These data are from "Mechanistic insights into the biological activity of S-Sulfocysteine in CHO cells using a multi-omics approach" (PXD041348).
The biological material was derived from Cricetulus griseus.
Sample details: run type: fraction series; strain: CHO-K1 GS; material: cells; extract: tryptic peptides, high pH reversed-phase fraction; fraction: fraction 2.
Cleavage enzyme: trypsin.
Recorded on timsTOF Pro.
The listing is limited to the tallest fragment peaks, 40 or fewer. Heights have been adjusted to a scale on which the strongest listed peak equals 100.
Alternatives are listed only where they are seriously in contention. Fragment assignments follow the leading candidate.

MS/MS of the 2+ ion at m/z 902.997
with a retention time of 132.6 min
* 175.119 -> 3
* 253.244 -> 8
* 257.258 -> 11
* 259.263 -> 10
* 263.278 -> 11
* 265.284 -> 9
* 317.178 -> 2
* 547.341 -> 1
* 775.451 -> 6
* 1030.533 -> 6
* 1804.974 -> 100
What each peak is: y1 = 175.119, y8 = 1030.533, b2 = 547.341, b4 = 775.451, precursor = 1804.974
Proposed peptide: [TMTpro]-LEIDPETITWQR 0.90
Modifications: a TMTpro tag on the N-terminus; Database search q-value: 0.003